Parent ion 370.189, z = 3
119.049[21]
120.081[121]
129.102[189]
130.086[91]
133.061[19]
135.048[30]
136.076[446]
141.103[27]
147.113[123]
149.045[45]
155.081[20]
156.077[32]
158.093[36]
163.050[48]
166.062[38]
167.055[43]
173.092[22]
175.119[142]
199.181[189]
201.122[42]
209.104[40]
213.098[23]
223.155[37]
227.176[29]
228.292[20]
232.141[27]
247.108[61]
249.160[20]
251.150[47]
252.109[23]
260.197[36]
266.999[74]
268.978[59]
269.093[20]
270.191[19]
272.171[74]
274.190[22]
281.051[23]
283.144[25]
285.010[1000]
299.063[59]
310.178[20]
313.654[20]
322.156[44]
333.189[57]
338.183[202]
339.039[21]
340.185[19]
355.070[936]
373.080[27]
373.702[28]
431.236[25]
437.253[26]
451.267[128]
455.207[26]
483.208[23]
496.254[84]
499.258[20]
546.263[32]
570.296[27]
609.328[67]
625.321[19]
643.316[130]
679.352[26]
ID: QYAHIYSAR
Estimated probability: 98%
Chemical formula: C50H73N15O14
Monoisotopic mass: 1107.5461 Da
Intensity explained: 16%
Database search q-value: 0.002
Source protein: DNA polymerase delta small subunit (A0A8R1WNE9)
Observed mass: 1107.545 Da
Stretches of unproven order: Q1-A3, S7-A8
Fragment assignments: {"136.076": "Y immonium", "158.093": "y(1)-NH3", "175.119": "y(1)", "333.189": "y(3)", "373.702": "y(6)^2", "483.208": "b(4)-NH3", "496.254": "y(4)", "609.328": "y(5)"}

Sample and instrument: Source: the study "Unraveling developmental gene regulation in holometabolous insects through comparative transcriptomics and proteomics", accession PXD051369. Source species: Bombyx mori. Sample conditions: material: whole animal; time: egg, freshly laid (white); stage: egg. The protein sample was treated with trypsin for digestion. MS/MS on Orbitrap Exploris 480, fragmentation by HCD.